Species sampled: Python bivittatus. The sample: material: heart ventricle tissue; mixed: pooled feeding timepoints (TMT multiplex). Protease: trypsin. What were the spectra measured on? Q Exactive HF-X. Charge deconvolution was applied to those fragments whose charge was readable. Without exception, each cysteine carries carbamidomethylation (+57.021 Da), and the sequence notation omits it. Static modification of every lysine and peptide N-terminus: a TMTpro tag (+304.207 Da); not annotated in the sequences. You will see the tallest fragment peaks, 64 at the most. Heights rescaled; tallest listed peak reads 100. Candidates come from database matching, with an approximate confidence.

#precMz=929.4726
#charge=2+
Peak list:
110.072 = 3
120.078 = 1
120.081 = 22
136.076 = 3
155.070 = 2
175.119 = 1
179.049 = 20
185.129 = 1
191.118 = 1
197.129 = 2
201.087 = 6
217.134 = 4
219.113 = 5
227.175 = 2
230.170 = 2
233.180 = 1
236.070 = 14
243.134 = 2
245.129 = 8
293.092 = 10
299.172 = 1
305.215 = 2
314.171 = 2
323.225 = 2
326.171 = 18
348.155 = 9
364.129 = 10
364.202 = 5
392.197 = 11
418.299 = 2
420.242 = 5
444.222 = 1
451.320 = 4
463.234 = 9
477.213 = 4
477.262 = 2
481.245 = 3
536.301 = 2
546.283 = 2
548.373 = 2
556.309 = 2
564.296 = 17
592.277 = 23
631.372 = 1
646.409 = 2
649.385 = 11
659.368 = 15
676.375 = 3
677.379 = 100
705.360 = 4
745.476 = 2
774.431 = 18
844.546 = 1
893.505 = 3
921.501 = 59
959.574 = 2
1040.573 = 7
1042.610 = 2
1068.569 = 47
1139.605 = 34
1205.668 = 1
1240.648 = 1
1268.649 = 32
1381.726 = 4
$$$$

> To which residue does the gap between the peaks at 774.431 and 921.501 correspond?
Measured gap 147.070 versus residue mass 147.068: a match to phenylalanine (F).

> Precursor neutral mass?
Take the m/z, subtract 1.00728, multiply what remains by 2, and you get 1856.931 Da.

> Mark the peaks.
179.049 (y1+) | 236.070 (y2+) | 293.092 (y3+) | 364.129 (y4+) | 477.213 (y5+) | 420.242 (b1+) | 477.262 (b2+) | 564.296 (b3+) | 677.379 (b4+) | 774.431 (b5+) | 921.501 (b6+) | 1068.569 (b7+) | 1139.605 (b8+) | 1268.649 (b9+) | 1381.726 (b10+) | 546.283 (b3-H2O+) | 659.368 (b4-H2O+) | 536.301 (a3+) | 649.385 (a4+) | 893.505 (a6+) | 1040.573 (a7+) | 1240.648 (a9+) | 185.129 (LA internal) | 191.118 (FA-CO internal) | 201.087 (AE internal) | 217.134 (PF-CO internal) | 219.113 (FA internal) | 227.175 (IL internal) | 243.134 (EI internal) | 245.129 (PF internal) | 299.172 (LAGG internal) | 314.171 (AEI internal) | 348.155 (FAE internal) | 392.197 (PFF internal) | 463.234 (PFFA internal) | 592.277 (PFFAE internal) | 705.360 (PFFAEI internal) | 120.081 (immonium F) | 305.215 (whole tag)

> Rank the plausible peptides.
1. DGSIPFFAEILAGGC (0.99)

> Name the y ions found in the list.
y1, y2, y3, y4 and y5.